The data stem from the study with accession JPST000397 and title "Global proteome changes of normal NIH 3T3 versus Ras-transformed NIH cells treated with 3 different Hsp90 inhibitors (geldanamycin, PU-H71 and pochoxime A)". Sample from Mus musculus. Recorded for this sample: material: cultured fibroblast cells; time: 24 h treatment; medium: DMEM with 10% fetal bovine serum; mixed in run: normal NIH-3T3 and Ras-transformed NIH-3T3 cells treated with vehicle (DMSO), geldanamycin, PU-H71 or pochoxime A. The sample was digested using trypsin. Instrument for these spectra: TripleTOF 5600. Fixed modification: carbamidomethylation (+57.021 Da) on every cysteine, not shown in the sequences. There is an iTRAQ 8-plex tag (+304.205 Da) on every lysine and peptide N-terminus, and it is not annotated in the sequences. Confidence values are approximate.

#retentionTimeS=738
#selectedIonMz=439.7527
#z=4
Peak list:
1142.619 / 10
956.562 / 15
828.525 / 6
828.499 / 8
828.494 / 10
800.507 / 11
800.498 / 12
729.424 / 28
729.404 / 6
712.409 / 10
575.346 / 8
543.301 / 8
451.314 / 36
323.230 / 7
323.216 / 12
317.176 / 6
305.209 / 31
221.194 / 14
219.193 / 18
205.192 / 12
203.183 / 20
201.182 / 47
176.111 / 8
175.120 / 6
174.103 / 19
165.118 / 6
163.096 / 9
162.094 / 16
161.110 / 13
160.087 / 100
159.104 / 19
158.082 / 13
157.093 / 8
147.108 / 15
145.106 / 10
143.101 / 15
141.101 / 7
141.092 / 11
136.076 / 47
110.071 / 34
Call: RNPGVQEGYK
Certainty: confident
Lower-ranked matches: n/a
Error: -4.1 ppm | Explained intensity: 31% | Bond coverage: 7 of 9 | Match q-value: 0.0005 | Observed mass: 1754.982 Da | Order taken from the database: R1-N2, P3-G4
Peak annotations:
136.076 Imm-Y
451.314 y1
305.209 whole tag
729.424 b4
956.562 b6
800.498 a5
712.409 b4-NH3
1142.619 b8
575.346 b2
828.499 b5
543.301 b7^2+